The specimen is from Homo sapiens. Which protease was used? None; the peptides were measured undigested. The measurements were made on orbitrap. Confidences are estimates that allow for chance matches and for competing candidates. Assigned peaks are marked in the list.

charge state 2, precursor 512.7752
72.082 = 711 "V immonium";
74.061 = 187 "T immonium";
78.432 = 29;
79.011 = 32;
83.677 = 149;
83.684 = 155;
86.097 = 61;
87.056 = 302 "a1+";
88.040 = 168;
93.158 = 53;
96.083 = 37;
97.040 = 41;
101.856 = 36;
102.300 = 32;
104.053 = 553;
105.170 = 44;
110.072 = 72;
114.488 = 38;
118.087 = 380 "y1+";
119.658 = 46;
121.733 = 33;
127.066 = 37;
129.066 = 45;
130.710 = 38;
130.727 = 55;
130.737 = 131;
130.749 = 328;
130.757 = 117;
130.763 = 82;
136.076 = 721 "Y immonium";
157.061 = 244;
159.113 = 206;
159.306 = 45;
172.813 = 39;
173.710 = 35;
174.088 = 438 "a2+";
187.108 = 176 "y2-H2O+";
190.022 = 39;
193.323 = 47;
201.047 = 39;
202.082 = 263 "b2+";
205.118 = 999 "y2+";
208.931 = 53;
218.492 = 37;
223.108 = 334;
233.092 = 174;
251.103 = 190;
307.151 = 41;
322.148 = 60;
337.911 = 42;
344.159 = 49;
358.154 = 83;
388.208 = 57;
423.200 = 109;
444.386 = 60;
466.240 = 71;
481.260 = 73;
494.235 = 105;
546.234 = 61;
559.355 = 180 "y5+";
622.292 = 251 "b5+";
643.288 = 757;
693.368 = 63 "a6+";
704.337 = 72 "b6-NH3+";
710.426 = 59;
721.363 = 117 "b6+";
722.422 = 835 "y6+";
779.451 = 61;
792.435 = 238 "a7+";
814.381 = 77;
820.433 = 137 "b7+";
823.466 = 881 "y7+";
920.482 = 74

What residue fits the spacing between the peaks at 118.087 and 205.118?
Observed 87.031, residue mass 87.032, matched to serine (S).

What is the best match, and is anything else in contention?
{"NSTYRVVSV": "almost certain, 99%"}

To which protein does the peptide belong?
Immunoglobulin gamma-1 heavy chain (P0DOX5), residues 299 to 307 (other genes whose proteins hold it: 2).